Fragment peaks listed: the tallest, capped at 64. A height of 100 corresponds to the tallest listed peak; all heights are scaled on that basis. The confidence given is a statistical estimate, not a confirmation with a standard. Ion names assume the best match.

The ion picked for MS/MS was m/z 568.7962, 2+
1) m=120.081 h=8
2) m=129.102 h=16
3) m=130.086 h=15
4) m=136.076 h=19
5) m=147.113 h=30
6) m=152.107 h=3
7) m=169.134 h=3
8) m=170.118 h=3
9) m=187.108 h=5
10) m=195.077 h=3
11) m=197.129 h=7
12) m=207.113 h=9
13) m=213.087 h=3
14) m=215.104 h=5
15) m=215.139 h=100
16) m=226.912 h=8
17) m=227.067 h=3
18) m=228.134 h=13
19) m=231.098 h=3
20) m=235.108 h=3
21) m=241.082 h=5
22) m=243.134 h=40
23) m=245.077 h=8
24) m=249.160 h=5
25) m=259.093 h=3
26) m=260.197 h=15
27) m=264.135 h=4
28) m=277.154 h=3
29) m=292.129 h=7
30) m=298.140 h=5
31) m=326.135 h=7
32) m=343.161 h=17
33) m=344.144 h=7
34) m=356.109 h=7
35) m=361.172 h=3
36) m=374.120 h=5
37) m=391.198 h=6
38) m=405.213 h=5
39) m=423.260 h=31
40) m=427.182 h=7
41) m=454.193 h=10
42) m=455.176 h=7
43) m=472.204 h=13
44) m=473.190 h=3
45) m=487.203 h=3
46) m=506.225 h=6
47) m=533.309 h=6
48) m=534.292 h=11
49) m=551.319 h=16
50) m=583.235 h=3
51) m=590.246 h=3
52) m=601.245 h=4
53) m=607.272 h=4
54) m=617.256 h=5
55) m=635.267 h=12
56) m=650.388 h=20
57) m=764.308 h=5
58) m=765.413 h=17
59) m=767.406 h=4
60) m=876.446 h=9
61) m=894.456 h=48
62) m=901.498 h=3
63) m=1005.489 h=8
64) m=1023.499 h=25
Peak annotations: 215.139: a2, 894.456: y7, 243.134: b2, 423.260: y3, 147.113: y1, 650.388: y5, 136.076: imm Y, 343.161: int DNL, 765.413: y6, 129.102: y1-H2O, 130.086: y1-NH3, 228.134: int NL, 472.204: int LEDN, 876.446: y7-H2O, 245.077: int ED, 249.160: int LY-CO, 601.245: b5, 583.235: b5-H2O, 487.203: b4, 277.154: int LY, 227.067: int ED-H2O
Candidates, best first:
1. ELEDNLLYK (0.65)
2. LEEDNLLYK (0.30)

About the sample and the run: The sample was digested using trypsin. Tandem mass spectra were obtained on Orbitrap Exploris 480 by means of HCD fragmentation.